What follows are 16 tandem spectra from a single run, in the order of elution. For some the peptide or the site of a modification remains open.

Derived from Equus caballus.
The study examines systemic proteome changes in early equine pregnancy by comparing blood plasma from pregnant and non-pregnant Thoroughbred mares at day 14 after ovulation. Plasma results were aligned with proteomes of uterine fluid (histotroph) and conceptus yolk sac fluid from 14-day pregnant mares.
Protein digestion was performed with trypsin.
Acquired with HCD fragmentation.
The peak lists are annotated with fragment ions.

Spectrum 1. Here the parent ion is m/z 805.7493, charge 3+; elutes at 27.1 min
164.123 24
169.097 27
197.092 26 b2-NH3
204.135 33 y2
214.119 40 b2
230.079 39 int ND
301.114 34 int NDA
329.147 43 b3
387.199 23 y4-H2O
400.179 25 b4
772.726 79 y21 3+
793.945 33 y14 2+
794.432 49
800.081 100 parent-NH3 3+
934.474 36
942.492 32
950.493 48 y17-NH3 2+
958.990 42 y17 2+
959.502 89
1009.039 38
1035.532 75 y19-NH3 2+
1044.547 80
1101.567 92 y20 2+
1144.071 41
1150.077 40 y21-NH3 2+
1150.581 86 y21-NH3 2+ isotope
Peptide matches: {"VNDAVTNDRVQTTRPSKQSNGK": "90%"}
Backbone bonds with an ion: 7 of 21

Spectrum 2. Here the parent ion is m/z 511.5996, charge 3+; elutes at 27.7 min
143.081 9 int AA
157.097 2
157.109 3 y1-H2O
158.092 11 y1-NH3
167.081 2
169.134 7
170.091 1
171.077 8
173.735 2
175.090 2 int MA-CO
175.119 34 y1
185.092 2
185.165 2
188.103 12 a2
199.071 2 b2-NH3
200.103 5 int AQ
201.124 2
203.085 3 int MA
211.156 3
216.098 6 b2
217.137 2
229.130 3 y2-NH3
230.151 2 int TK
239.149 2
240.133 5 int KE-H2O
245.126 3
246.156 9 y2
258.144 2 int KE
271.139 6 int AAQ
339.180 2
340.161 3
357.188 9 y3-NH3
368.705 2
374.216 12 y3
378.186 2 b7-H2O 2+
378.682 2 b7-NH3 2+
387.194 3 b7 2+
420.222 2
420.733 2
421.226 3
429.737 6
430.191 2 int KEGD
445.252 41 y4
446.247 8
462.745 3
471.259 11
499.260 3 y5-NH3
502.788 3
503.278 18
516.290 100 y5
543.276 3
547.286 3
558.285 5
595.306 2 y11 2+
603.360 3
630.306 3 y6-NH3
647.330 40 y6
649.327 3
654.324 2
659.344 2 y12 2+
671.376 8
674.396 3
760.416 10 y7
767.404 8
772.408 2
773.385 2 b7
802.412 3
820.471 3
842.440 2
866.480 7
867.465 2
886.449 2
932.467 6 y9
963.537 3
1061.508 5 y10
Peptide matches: {"NTKKEGDLMAAQAR": "99%"}
Backbone bonds with an ion: 11 of 13
Organism: Equus caballus

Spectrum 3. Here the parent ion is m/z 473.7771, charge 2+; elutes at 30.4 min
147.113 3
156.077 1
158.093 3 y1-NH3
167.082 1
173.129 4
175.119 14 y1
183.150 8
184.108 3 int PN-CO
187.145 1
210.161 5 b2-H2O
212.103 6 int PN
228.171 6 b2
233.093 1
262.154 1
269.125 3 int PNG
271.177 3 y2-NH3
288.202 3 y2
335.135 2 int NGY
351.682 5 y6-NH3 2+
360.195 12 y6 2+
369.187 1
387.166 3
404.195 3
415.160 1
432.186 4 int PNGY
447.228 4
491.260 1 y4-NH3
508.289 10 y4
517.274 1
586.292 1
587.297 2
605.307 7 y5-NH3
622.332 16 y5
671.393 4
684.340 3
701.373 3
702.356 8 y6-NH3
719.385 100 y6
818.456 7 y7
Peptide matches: {"KVPNGYLR": "99%"}
Backbone bonds with an ion: 6 of 7
Organism: Equus caballus

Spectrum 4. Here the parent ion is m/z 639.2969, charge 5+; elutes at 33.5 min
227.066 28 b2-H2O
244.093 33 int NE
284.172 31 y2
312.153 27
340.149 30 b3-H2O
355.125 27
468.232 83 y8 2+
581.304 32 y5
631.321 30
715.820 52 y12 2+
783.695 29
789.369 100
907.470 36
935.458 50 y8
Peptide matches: {"EDLQGDAVPERHATKDDNEHPQEPAEHK": "60%"}

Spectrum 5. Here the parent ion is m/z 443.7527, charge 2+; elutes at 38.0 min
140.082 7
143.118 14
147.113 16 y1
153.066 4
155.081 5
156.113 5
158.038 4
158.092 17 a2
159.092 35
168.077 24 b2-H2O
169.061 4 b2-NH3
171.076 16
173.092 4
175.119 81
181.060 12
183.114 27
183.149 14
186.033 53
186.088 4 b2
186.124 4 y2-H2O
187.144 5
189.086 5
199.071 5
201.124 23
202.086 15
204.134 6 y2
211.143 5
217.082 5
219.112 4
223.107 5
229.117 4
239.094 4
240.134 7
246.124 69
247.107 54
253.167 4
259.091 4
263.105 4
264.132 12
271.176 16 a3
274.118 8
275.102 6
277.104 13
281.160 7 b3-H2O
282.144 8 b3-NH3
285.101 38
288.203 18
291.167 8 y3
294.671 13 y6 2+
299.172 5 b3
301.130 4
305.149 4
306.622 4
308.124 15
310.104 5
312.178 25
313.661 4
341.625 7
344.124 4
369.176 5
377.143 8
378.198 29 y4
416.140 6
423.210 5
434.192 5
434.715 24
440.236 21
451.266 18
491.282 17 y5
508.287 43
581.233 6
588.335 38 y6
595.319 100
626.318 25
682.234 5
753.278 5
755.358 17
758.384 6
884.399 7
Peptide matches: {"QGLPLSSGK": "99%"}
Backbone bonds with an ion: 7 of 8
Organism: Equus caballus
Looks chimeric with: ESEVEEWQHR, 3+, precursor 443.53. Ions: 175.12 -> y1, 217.08 -> b2, 312.18 -> y2, 440.24 -> y3, 626.32 -> y4, 755.36 -> y5, 884.40 -> y6

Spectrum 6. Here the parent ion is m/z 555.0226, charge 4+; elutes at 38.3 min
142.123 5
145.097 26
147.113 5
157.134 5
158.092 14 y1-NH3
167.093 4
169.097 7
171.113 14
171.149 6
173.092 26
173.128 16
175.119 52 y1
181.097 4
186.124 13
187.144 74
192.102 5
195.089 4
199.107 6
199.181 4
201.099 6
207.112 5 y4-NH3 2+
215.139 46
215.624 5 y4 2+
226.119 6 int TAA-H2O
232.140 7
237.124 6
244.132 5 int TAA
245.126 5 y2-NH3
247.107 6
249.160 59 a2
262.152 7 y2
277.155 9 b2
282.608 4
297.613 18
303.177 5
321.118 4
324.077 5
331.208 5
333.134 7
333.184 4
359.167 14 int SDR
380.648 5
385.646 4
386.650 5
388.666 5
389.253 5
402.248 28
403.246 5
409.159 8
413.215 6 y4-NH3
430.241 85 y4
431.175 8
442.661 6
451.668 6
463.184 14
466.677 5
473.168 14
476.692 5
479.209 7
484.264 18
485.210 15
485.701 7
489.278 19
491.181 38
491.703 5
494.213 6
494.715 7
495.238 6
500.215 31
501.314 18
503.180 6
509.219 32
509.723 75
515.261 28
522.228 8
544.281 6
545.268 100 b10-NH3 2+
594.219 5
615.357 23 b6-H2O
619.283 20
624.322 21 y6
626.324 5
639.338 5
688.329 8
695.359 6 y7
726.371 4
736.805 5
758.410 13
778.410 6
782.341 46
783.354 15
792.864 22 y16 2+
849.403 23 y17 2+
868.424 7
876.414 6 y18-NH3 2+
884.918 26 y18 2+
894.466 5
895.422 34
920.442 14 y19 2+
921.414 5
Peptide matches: {"IYTAALSDRDQGGSSAGHPASR": "99%"}
Backbone bonds with an ion: 10 of 21
Organism: Equus caballus
Looks chimeric with: TKSQGGEPTYNVAVGR, 3+, precursor 555.29. Ions: 232.14 -> y2, 331.21 -> y3, 402.25 -> y4, 501.31 -> y5, 688.33 -> b7

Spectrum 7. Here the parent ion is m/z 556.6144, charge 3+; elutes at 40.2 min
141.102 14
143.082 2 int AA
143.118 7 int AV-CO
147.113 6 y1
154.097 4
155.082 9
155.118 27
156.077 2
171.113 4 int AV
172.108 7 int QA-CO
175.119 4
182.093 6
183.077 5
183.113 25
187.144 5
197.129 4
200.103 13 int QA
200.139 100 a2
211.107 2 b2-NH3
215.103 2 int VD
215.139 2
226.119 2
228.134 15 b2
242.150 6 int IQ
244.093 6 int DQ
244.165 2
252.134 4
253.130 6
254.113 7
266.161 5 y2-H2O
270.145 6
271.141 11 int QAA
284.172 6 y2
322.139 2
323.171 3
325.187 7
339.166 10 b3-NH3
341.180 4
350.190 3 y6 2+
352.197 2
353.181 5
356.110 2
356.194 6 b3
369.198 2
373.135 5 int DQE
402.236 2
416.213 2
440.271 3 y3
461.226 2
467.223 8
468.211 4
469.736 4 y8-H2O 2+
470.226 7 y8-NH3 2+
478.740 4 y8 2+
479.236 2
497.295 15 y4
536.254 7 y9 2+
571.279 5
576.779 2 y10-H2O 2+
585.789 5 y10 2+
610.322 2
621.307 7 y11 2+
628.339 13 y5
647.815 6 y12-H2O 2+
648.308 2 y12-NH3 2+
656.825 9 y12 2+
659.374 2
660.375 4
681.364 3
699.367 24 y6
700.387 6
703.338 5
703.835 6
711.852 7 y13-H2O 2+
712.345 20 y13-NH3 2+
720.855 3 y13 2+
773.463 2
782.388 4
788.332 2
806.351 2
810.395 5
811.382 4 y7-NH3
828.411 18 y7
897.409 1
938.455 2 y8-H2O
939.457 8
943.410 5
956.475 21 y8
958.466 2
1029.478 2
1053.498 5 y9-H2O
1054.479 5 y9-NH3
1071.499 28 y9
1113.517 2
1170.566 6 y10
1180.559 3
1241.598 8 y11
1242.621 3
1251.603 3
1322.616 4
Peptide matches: {"NIQAAVDQEAMGRHK": "99%"}
Backbone bonds with an ion: 13 of 14
Organism: Equus caballus

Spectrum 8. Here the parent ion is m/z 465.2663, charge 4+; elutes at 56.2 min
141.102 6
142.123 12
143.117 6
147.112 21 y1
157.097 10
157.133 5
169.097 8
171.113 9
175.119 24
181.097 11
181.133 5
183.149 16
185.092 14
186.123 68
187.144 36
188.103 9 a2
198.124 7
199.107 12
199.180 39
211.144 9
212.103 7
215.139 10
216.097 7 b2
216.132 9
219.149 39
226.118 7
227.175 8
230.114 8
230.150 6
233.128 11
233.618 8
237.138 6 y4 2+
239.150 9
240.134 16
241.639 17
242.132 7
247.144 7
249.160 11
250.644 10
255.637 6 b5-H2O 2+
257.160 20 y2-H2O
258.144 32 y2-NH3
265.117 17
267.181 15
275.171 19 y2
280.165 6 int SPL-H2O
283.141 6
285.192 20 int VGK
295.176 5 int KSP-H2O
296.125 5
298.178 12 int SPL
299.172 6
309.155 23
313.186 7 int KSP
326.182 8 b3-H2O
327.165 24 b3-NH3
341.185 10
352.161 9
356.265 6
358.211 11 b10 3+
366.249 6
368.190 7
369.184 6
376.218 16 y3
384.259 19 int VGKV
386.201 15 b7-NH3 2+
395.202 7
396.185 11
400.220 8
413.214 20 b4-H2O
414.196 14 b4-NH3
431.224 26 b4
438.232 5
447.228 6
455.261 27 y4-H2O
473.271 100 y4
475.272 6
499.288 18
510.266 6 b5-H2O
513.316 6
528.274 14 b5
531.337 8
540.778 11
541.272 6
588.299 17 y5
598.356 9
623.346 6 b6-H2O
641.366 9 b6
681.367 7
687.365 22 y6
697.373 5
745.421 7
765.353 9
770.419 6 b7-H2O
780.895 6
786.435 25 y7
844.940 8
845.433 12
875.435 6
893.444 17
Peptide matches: {"NTKSPLFVGKVVDPTQK": "99%"}
Backbone bonds with an ion: 11 of 16

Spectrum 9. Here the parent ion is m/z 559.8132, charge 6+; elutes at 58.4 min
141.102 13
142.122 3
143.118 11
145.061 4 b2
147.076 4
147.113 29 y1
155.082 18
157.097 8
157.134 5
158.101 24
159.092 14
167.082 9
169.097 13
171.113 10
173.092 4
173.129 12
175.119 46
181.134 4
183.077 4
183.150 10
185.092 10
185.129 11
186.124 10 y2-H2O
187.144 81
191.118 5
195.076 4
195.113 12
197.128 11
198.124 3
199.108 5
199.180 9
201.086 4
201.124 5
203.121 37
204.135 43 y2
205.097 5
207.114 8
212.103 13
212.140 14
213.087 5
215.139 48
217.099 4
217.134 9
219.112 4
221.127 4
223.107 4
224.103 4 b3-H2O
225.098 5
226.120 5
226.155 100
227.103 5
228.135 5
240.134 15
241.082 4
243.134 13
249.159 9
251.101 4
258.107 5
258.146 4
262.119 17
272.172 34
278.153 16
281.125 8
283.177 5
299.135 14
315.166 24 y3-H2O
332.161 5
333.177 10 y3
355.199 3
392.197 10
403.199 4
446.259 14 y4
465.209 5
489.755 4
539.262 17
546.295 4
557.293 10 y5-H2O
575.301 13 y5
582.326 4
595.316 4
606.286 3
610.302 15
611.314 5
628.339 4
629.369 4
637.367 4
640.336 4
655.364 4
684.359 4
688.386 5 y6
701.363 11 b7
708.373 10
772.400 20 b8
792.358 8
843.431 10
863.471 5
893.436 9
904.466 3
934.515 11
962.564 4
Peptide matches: {"SGPKPFSAPKPGGSPSPKPATKKEPPLLELEGK": "90%"}
Backbone bonds with an ion: 9 of 32

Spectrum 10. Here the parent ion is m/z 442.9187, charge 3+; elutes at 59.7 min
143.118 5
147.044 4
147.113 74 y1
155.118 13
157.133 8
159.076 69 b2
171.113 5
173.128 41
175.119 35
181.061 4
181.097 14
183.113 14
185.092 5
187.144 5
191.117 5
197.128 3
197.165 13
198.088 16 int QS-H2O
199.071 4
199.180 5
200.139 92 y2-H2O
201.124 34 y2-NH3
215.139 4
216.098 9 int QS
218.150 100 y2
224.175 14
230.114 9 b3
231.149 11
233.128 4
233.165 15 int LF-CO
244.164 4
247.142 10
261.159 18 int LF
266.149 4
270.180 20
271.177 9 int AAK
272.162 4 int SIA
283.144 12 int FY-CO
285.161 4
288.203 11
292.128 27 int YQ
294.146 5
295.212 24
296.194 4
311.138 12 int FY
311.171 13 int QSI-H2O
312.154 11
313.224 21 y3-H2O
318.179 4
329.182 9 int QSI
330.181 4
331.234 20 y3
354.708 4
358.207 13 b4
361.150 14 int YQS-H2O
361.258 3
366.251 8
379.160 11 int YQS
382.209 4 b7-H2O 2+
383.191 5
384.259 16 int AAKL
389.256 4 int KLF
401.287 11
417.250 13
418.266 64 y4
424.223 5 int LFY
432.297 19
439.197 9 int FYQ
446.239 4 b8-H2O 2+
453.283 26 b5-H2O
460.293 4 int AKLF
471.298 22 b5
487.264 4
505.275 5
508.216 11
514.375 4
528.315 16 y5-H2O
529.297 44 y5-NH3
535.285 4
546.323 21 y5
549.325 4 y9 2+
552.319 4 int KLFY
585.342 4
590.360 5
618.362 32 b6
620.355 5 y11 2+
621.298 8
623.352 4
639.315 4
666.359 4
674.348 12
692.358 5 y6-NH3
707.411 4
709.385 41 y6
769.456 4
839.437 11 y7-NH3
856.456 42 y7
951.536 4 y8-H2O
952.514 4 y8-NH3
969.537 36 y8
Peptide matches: {"SAAKLFYQSIAK": "99%"}
Backbone bonds with an ion: 11 of 11
Organism: Equus caballus

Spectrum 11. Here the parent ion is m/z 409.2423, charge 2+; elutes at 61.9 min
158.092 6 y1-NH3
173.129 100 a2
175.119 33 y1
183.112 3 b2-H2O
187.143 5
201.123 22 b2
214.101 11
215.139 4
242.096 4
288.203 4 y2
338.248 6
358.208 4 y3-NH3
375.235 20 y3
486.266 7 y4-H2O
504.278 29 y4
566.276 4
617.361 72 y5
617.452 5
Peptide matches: {"SLLESLR": "99%"}
Backbone bonds with an ion: 5 of 6

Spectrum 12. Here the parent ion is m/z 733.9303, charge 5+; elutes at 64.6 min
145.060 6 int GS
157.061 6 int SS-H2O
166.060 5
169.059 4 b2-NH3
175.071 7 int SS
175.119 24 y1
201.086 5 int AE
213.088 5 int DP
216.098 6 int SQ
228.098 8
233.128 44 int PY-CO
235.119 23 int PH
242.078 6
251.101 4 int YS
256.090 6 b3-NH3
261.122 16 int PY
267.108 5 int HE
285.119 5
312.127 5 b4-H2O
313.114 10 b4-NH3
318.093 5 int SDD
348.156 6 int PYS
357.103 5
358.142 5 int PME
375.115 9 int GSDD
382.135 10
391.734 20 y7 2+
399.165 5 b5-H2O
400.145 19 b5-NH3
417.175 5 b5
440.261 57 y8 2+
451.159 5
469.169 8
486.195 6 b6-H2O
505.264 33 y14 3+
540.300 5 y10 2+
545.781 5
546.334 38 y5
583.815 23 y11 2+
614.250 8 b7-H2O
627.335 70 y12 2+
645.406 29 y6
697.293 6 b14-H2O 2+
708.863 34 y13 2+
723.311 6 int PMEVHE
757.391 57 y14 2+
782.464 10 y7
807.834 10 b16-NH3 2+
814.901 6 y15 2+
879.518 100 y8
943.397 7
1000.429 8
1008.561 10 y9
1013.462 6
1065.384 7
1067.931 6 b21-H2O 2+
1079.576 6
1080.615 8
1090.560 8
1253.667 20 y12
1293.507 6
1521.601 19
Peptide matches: {"QGSGSSQPMEVHEGYGFGSDDPYSSAEPHVSGVKR": "90%"}
Backbone bonds with an ion: 13 of 34
Organism: Equus caballus

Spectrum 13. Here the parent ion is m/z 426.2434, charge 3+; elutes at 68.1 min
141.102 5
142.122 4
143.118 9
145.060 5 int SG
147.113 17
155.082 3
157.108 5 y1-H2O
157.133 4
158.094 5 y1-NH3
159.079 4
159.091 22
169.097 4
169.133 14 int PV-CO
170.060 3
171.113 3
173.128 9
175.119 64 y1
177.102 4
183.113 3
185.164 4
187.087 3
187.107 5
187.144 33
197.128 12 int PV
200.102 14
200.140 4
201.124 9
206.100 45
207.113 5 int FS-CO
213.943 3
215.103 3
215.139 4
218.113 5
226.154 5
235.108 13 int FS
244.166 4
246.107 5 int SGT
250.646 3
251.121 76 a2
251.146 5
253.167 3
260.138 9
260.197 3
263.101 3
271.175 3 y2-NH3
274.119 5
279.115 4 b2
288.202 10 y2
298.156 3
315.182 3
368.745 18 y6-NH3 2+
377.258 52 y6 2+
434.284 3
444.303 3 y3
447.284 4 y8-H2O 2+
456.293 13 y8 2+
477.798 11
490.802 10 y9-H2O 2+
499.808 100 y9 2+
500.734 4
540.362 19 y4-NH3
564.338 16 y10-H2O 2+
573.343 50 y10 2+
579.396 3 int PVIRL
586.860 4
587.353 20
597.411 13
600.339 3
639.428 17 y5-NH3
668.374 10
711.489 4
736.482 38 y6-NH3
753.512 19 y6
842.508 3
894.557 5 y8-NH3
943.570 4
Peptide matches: {"MFSGTPVIRLR": "99%"}
Backbone bonds with an ion: 7 of 10
Organism: Equus caballus

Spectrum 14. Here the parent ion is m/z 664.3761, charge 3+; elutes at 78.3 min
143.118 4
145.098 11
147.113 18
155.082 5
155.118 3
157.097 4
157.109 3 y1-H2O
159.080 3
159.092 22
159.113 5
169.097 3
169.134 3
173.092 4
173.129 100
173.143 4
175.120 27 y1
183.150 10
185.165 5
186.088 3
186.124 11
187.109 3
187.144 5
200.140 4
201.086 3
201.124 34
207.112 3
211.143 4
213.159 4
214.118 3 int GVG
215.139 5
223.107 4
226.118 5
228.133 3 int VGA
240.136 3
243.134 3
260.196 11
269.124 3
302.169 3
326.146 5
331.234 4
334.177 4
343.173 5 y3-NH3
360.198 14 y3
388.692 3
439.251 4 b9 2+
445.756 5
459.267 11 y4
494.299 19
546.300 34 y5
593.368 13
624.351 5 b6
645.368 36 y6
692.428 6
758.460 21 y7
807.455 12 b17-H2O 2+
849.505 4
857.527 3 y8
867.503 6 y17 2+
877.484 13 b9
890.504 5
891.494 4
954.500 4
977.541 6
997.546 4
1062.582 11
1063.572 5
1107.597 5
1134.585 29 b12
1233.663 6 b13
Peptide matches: {"AGEPLRPGVGAEVLVSVGQR": "90%"}
Backbone bonds with an ion: 10 of 19
Organism: Equus caballus
Looks chimeric with: TVTAM(ox)DVVYALK, 2+, precursor 663.85. Ions: 147.11 -> y1, 201.12 -> b2, 260.20 -> y2, 302.17 -> b3, 331.23 -> y3, 494.30 -> y4, 593.37 -> y5, 954.50 -> y8

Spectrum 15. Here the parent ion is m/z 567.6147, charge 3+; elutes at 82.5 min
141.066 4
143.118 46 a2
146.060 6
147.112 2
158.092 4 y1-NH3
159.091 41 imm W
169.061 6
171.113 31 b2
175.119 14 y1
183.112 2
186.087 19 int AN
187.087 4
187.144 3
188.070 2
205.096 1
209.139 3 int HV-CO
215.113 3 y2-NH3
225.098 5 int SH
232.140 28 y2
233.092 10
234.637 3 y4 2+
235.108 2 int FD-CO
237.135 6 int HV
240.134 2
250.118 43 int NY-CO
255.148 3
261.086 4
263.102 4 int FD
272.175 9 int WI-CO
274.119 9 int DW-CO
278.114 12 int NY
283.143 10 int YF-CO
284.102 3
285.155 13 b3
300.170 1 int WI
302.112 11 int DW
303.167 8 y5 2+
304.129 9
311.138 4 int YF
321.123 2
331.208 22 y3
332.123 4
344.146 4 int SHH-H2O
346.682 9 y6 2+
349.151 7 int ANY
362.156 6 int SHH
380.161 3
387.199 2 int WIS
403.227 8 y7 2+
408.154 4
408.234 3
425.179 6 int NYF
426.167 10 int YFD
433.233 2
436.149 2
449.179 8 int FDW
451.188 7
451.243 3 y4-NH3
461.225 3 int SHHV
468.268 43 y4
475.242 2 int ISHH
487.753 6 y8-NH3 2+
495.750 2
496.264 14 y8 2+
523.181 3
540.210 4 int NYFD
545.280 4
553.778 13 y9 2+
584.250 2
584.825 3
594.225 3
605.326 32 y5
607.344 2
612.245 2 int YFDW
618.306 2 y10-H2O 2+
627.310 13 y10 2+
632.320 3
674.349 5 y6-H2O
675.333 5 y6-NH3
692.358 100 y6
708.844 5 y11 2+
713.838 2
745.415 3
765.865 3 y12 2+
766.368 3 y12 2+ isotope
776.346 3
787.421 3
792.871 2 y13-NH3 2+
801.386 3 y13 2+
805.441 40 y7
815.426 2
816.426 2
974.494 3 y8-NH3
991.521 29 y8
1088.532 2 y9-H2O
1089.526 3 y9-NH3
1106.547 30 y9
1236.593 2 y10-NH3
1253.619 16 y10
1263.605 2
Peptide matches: {"VANYFDWISHHVGR": "99%"}
Backbone bonds with an ion: 13 of 13
Organism: Equus caballus

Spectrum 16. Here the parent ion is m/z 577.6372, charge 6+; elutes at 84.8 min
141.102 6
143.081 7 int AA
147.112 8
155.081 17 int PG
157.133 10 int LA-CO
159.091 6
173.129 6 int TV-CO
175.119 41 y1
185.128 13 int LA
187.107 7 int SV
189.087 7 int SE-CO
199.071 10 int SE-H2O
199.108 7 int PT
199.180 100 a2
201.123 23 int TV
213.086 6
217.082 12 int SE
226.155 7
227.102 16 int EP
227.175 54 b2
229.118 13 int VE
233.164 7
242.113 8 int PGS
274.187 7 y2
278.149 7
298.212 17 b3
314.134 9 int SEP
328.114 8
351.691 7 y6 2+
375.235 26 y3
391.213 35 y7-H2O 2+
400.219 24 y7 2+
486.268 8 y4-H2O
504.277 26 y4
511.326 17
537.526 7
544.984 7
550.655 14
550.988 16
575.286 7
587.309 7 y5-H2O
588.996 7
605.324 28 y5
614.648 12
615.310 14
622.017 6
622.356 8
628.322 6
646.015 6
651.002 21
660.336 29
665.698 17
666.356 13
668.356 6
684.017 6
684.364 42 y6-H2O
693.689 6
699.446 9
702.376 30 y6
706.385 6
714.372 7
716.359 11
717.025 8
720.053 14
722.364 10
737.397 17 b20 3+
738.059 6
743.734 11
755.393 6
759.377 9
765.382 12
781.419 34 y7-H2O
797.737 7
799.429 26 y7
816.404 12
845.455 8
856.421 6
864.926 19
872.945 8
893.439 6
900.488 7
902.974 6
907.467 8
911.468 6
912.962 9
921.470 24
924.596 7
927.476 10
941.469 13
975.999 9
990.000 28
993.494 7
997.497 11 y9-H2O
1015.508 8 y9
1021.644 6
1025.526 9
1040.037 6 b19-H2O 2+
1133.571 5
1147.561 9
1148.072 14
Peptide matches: {"LLAAPGSVELRGSHEFFREIHVSEPPTETVR": "90%"}
Backbone bonds with an ion: 11 of 30
Organism: Equus caballus